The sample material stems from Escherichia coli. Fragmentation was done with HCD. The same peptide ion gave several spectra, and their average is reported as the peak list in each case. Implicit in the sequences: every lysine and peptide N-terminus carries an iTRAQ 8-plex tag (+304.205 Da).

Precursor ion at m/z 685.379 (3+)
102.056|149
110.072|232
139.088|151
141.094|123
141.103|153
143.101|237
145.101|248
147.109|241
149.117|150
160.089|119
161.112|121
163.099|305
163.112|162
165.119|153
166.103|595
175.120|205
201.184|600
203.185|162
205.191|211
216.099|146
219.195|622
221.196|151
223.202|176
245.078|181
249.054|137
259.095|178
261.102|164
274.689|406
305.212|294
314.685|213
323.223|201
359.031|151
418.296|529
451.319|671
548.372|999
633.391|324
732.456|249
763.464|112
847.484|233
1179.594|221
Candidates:
* LSQVDESDLTNPK (high, 99%)
Formula: C74[13C]14H148N22[15N]2O31 | Calculated monoisotopic mass: 2053.1153 Da | Cleavages seen: 7 of 12 | Protein match: Lipopolysaccharide export system permease protein LptG (lptG, P0ADC6) | Order not shown by the fragments: S2-Q3, E6-L9, T10-N11
Fragment annotation: {"102.056": "immonium E", "274.689": "y2(2+)", "305.212": "tag ion", "418.296": "b1", "451.319": "y1", "548.372": "y2", "633.391": "b3", "732.456": "b4", "763.464": "y4", "847.484": "b5"}